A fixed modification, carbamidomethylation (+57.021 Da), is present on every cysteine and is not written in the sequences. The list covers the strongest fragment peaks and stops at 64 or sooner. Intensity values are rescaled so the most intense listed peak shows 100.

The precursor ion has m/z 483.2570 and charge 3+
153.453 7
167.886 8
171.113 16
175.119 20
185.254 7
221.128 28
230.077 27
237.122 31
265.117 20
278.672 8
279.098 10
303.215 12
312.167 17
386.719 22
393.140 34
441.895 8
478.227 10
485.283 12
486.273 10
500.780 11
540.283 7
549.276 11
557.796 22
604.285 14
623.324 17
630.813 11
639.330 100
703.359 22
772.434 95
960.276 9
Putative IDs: {"AVYDNLPKDEKR": "very likely, 90%"}
Calculated mass: 1446.7467 Da
Precursor error: +1.7 ppm
Explained intensity: 61%
Bond coverage: 5 of 11
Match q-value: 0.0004
Protein: mannose-1-phosphate guanylyltransferase (xanB, O66852)
Residues: 265-276
Neutral mass: 1446.749 Da
Order not fixed by the main ion series: A1-V2, D4-L6, P7-E10
Fragment matches:
171.113: b2+
175.119: y1+
230.077: int(DN)
279.098: int(YD)
303.215: y2+
386.719: y6++
393.140: int(YDN)
549.276: y9-NH3++
557.796: y9++
630.813: y10-NH3++
639.330: y10++
772.434: y6+

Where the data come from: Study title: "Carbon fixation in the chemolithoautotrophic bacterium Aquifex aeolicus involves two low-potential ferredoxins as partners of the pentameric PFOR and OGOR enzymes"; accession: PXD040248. Species of origin: Aquifex aeolicus. The sample was digested using trypsin. Spectra were recorded on Q Exactive using HCD fragmentation.